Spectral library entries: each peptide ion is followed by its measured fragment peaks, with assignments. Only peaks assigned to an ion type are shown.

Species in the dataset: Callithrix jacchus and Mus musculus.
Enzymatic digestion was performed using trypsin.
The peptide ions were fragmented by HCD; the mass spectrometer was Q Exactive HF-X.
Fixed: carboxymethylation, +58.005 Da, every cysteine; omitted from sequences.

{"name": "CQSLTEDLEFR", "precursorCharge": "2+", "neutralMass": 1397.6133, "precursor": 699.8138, "moz": [120.0806, 909.4284, 1109.5464, 290.0794, 134.0267, 175.1185, 359.1003, 322.1862, 564.3131, 1022.5056, 102.0550, 808.3813, 272.0686, 679.3345, 377.1106, 101.0711, 273.0512], "int": [100, 100, 79, 68, 60, 58, 53, 47, 43, 40, 34, 34, 32, 31, 30, 27, 19], "ion": ["Imm-F", "y(7)", "y(9)", "b(2)", "a(1)", "y(1)", "b(3)-H2O", "y(2)", "y(4)", "y(8)", "Imm-E", "y(6)", "b(2)-H2O", "y(5)", "b(3)", "Imm-Q", "b(2)-NH3"]}
How sure: 99%

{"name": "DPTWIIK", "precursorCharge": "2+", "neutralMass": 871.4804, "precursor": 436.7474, "moz": [86.0968, 70.0656, 129.1023, 84.0812, 147.1127, 199.1803, 130.0864, 185.0920, 260.1965, 74.0605, 88.0398, 227.1755, 213.0859, 288.1332, 159.0912, 373.2829, 559.3630], "int": [100, 58, 21, 18, 16, 13, 9, 6, 5, 5, 4, 4, 2, 2, 2, 2, 2], "ion": ["Imm-L/I", "Imm-P", "y(1)-H2O", "Imm-K-NH3", "y(1)", "int. II-CO", "y(1)-NH3", "a(2)", "y(2)", "Imm-T", "a(1)", "int. II", "b(2)", "int. TW", "Imm-W", "y(3)", "y(4)"]}
How sure: 95%

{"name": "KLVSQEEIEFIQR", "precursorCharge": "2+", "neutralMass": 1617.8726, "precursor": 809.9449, "moz": [1278.6305, 1377.7014, 1063.5364, 185.1645, 213.1592, 175.1185, 934.4984, 563.3290, 341.2567, 692.3708, 805.4529, 323.2430, 1191.5945, 242.1502, 242.1866, 1491.7837, 1490.7780, 303.1768, 224.1755, 801.4323, 313.2588, 416.2537, 225.1586, 1174.5789, 214.1561, 1261.6189, 556.3447, 214.1915, 216.0985, 120.0810], "int": [100, 58, 45, 45, 38, 37, 36, 32, 28, 26, 26, 25, 24, 23, 22, 18, 18, 16, 14, 13, 12, 11, 10, 9, 9, 8, 8, 8, 8, 8], "ion": ["y(10)", "y(11)", "y(8)", "int. LV-CO", "int. LV", "y(1)", "y(7)", "y(4)", "b(3)", "y(5)", "y(6)", "b(3)-H2O", "y(9)", "int. IQ", "b(2)", "y(12) 13C", "y(12)", "y(2)", "b(2)-H2O", "p-NH3++", "a(3)", "y(3)", "b(2)-NH3", "y(9)-NH3", "int. IQ-CO", "y(10)-NH3", "b(5)", "a(2)", "int. SQ", "Imm-F"]}
How sure: 99%

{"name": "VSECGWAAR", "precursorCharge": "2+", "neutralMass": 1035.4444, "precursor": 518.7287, "moz": [72.0811, 175.1186, 84.0447, 102.0550, 169.0968, 187.1075, 159.1124, 721.3038, 560.2949, 937.3757, 317.1915, 850.3500, 112.0869], "int": [100, 28, 19, 14, 11, 10, 9, 8, 7, 6, 5, 5, 4], "ion": ["Imm-V", "y(1)", "Imm-E-H2O", "Imm-E", "b(2)-H2O", "b(2)", "a(2)", "y(6)", "y(5)", "y(8)", "y(3)", "y(7)", "Imm-R-NH3"]}
How sure: 99%

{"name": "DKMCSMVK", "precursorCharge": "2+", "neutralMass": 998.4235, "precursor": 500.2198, "moz": [129.1020, 84.0810, 72.0812, 147.1125, 130.0860, 756.3100, 226.1178, 625.2693, 491.2170, 244.1288, 104.0527, 246.1802, 88.0394, 464.2548], "int": [100, 57, 46, 44, 23, 18, 16, 13, 9, 8, 7, 6, 5, 5], "ion": ["y(1)-H2O", "Imm-K-NH3", "Imm-V", "y(1)", "y(1)-NH3", "y(6)", "b(2)-H2O", "y(5)", "p-H2O++", "b(2)", "Imm-M", "y(2)", "a(1)", "y(4)"]}
How sure: 98%